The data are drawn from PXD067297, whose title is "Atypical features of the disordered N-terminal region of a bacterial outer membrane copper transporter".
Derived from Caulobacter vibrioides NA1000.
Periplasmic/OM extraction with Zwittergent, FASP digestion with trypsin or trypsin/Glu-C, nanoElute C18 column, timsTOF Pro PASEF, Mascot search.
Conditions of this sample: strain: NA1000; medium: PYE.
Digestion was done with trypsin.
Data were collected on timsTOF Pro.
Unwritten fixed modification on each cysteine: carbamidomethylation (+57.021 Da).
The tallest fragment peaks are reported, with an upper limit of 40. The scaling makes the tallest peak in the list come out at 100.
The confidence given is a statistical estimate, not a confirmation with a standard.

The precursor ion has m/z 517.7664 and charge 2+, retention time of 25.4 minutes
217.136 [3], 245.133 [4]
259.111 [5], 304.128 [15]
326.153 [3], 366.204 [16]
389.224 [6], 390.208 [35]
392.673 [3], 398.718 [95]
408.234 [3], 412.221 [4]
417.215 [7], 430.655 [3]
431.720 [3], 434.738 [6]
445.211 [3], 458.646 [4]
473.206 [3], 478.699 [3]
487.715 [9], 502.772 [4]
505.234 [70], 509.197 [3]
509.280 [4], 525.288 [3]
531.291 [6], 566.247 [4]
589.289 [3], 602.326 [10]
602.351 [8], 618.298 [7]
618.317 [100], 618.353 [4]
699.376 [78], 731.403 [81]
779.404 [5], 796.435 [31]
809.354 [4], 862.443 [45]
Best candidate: TAMLIDGSAR, 99%
PTMs: none | Monoisotopic mass: 1033.5226 Da | Precursor mass error: -4.2 ppm | Matched intensity: 54% | Bond coverage: 5 of 9 | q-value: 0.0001 | From protein: 1-deoxy-D-xylulose 5-phosphate reductoisomerase (dxr, B8GWR7) | Protein positions: 376-385 | Protein's organism: Caulobacter vibrioides | Peptide ends: one end was not made by the enzyme
Peak assignments: 390.208 y4, 505.234 y5 +D, 618.317 y6 +I, 731.403 y7 +L, 366.204 y7^2, 862.443 y8 +M, 431.720 y8^2, 304.128 b3 +TAM, 417.215 b4 +L, 217.136 internal ML-CO, 245.133 internal ML